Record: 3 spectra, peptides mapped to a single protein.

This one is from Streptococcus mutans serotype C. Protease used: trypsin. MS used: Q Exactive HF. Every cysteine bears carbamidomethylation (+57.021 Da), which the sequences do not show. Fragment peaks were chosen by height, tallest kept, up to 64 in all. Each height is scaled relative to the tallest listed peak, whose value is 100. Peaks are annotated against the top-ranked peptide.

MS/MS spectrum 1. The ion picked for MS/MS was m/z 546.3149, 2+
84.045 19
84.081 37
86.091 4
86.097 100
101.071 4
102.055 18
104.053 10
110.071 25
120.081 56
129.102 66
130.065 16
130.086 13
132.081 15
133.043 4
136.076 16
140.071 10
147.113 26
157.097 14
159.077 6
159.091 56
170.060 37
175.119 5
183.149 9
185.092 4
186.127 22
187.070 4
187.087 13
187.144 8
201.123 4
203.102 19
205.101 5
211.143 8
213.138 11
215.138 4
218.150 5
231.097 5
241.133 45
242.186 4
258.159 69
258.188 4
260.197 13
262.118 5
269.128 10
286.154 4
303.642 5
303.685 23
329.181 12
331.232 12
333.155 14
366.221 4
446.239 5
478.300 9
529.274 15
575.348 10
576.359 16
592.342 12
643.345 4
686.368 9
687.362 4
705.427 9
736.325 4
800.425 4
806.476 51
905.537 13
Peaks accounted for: {"147.113": "y1", "260.197": "y2", "331.232": "y3", "478.300": "y4", "592.342": "y5", "705.427": "y6", "806.476": "y7", "905.537": "y8", "286.154": "b2", "129.102": "y1-H2O", "130.086": "y1-NH3", "242.186": "y2-H2O", "258.159": "a2", "187.144": "internal TI-CO", "201.123": "internal VT", "215.138": "internal TI", "262.118": "internal NF", "329.181": "internal TIN", "333.155": "internal NFA", "446.239": "internal INFA", "84.081": "imm(K-NH3)", "86.097": "imm(L/I)", "120.081": "imm(F)", "159.091": "imm(W)"}
Call: WVTINFALK
P(correct): 99%
Other contenders: nothing close

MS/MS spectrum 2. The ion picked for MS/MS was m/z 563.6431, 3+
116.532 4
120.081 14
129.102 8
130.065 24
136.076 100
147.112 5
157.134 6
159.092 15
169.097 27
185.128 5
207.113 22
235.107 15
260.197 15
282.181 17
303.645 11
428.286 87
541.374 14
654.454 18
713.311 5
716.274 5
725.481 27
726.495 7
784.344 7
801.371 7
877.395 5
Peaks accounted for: {"147.112": "y1", "260.197": "y2", "428.286": "y4", "541.374": "y5", "654.454": "y6", "801.371": "b7", "129.102": "y1-H2O", "713.311": "b6-NH3", "784.344": "b7-NH3", "157.134": "internal AL-CO", "169.097": "internal PA", "185.128": "internal AL", "207.113": "internal AY-CO", "235.107": "internal AY", "282.181": "internal IPA", "136.076": "imm(Y)", "159.092": "imm(W)"}
Call: MQNLGWAYALIPAIK
P(correct): 99%
Other contenders: nothing close

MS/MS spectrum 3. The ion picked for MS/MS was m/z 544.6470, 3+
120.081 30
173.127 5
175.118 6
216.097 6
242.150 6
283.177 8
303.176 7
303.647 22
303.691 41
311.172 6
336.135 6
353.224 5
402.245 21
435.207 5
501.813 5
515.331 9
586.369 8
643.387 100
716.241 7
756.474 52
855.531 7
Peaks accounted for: {"175.118": "y1", "303.176": "y2", "402.245": "y3", "515.331": "y4", "586.369": "y5", "643.387": "y6", "756.474": "y7", "855.531": "y8", "501.813": "y9²⁺", "216.097": "b3", "311.172": "b4-H2O", "242.150": "internal IGA", "336.135": "internal GMF", "435.207": "internal GMFV", "120.081": "imm(F)"}
Call: GASILGMFVIGALVQR
P(correct): 99%
Other contenders: nothing close

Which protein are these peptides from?
PTS mannose/fructose/sorbose transporter family subunit IID (IGS65_009085, A0AAX1K2R3).

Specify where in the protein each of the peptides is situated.
MQNLGWAYALIPAIK (31-45), GASILGMFVIGALVQR (184-199), WVTINFALK (200-208).

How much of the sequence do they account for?
Together they cover 40 out of 308 residues (13%).